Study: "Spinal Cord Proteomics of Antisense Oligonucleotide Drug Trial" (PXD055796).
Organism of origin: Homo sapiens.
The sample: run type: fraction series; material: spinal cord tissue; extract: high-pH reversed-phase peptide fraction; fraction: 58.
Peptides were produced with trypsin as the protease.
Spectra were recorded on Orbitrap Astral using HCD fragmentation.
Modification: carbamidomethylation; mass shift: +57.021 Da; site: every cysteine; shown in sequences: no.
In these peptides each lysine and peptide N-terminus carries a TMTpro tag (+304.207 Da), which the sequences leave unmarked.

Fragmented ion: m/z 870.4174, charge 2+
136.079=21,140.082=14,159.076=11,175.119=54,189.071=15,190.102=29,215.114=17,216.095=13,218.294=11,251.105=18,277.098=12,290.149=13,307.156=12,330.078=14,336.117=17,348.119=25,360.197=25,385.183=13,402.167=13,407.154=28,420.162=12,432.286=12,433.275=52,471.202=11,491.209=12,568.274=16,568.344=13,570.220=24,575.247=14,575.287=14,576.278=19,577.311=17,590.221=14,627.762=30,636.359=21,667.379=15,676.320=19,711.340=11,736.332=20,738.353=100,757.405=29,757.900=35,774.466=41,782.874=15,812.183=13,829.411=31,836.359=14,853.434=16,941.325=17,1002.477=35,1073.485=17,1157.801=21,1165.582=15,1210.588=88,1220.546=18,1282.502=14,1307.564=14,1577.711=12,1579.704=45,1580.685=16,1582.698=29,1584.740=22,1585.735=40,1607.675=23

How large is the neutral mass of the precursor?
1738.820 Da, where the mass equals 2 times (m/z − 1.00728).

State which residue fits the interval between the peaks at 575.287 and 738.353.
The distance between the peaks is 163.066, which fits the residue mass of tyrosine (Y), 163.063.

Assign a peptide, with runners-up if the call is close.
1. QYAGYDYSQQGR - 99%

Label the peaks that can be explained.
y1 at 175.119, y3 at 360.197, y5 at 575.287, y6 at 738.353, y9 at 1073.485, y11 at 1307.564, b1 at 433.275, b3 at 667.379, b6 at 1002.477, y2-NH3 at 215.114, y7-NH3 at 836.359, a2 at 568.344, internal-GYD at 336.117, internal-AGYD at 407.154, immonium Y at 136.079

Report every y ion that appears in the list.
y1, y3, y5, y6, y9 and y11.